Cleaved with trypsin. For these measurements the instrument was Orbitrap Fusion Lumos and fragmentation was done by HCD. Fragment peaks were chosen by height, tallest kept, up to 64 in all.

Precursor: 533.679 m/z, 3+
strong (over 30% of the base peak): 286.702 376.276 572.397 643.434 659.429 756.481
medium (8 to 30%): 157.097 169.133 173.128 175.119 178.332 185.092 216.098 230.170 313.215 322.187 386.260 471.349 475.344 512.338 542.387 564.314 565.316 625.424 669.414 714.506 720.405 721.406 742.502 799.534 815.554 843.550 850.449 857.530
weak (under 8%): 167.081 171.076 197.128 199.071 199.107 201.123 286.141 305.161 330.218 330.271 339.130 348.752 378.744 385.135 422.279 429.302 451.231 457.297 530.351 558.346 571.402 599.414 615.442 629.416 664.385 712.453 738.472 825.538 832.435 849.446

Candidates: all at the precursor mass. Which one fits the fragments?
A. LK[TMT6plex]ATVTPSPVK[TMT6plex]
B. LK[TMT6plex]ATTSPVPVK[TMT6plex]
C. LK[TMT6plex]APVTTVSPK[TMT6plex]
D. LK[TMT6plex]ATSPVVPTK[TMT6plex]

Selected: A, LK[TMT6plex]ATVTPSPVK[TMT6plex].

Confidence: 0.99
Annotation: int(PS-CO) 157.097 | int(PS-H2O) 167.081 | int(PV-CO) 169.133 | int(TV-CO) 173.128 | int(PS) 185.092 | int(PV) 197.128 | int(TP) 199.107 | int(TV) 201.123 | cleaved tag 230.170 | int(TPS) 286.141 | y3^2 286.702 | b4-H2O^2 313.215 | y4^2 330.218 | y1 376.276 | y5^2 378.744 | b6^2 422.279 | int(K[TMT6plex]A) 429.302 | b2 471.349 | y2 475.344 | int(K[TMT6plex]AT-H2O) 512.338 | int(K[TMT6plex]AT) 530.351 | b3 542.387 | y3 572.397 | a4 615.442 | b4-H2O 625.424 | int(K[TMT6plex]ATV) 629.416 | b4 643.434 | y4 659.429 | a5 714.506 | y5-H2O 738.472 | b5 742.502 | y5 756.481 | a6 815.554 | b6-H2O 825.538 | b6 843.550 | y6 857.530